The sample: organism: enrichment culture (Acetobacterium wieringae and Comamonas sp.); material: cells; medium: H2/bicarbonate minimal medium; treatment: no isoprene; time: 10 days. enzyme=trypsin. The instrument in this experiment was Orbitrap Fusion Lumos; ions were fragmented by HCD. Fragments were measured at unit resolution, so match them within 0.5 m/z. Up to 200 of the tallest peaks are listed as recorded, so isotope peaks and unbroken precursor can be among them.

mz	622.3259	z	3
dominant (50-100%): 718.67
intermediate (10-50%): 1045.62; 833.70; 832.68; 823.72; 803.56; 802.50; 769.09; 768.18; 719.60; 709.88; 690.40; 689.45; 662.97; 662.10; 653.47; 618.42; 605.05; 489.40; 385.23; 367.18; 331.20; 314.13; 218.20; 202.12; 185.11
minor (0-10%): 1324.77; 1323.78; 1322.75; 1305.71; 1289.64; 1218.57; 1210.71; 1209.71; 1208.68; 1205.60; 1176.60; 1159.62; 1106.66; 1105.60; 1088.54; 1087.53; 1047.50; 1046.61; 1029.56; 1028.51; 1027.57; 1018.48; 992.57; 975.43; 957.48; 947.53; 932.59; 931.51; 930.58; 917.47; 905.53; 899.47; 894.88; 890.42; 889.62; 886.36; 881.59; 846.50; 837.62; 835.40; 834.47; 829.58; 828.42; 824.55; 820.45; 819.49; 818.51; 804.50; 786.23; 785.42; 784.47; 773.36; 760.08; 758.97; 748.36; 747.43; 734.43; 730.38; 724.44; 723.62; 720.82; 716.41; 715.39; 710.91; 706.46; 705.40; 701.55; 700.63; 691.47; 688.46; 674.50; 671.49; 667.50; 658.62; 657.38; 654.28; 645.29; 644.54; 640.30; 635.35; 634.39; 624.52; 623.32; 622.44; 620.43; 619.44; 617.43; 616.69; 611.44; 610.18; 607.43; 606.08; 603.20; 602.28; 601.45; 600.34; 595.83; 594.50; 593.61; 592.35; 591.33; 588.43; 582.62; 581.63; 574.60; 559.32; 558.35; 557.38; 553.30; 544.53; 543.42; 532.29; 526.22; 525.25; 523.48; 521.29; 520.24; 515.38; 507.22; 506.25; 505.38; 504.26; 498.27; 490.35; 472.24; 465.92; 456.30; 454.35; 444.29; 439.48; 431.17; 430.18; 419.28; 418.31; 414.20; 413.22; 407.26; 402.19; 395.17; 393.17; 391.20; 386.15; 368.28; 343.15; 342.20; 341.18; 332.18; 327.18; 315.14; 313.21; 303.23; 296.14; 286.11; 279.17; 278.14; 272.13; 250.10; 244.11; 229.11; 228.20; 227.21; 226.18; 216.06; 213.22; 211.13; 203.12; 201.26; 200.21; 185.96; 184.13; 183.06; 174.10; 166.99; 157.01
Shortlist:
1. SNEVLNYDKIAEASLAK (confident)
Formula: C81H133N21O29
Mass error: -1.0 ppm
Share of listed intensity explained: 55%
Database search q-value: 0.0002
Matched peaks: 718.67 y13++, 662.10 y12++, 768.18 y14++ or b14++, 832.68 y15++, 689.45 y7, 331.20 b3 or y3, 202.12 b2, 802.50 y8, 605.05 y11++, 1045.62 y10, 314.13 b3-NH3, 690.40 y7 isotope, 489.40 y5, 618.42 y6, 185.11 b2-NH3, 803.56 y8 isotope, 709.88 y13-NH3++ or y13-H2O++, 218.20 y2, 930.58 y9, 413.22 b4-NH3, 1046.61 y10 isotope, 1208.68 y11, 418.31 y4, 465.92 y9++, 619.44 y6 isotope, 1209.71 y11 isotope, 430.18 b4, 931.51 y9 isotope, 174.10 a2, 1322.75 y12, 1323.78 y12 isotope, 543.42 b5, 889.62 y16++, 600.34 y6-H2O, 200.21 y2-H2O, 490.35 y5 isotope, 1176.60 b10, 917.47 b8-H2O, 419.28 y4 isotope, 431.17 b4 isotope, 414.20 b4-NH3 isotope